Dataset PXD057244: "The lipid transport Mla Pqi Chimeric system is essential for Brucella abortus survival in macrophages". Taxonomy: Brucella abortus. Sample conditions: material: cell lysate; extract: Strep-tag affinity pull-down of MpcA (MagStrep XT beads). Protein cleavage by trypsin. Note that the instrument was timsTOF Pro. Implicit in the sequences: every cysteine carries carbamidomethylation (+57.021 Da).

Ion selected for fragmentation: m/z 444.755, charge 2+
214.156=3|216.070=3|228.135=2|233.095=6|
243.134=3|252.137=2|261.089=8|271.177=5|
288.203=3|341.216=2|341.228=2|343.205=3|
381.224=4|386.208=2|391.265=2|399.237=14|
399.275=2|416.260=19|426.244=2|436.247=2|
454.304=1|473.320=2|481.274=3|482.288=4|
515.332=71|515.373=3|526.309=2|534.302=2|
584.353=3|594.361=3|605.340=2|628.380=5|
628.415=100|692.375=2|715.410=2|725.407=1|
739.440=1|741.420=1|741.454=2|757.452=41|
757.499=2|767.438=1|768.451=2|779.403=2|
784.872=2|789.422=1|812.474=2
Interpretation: MEIVQIR
Posterior probability: 99%
Also possible: none
Modifications: none
Elemental formula: C38H69N11O11S
Share of listed intensity explained: 79%
Bonds covered: 5 of 6
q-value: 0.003
Species: Brucella abortus
Precursor neutral mass: 887.495 Da
Peptide ends: one end was not made by the enzyme
Residues the ladder does not order: I6-R7
Peak labels:
mz,ion
228.135,int. VQ
233.095,a2
243.134,int. EI
261.089,b2
271.177,y2-NH3
288.203,y2
341.216,int. IVQ
399.237,y3-NH3
416.260,y3
454.304,int. IVQI
515.332,y4
628.415,y5
739.440,y6-H2O
757.452,y6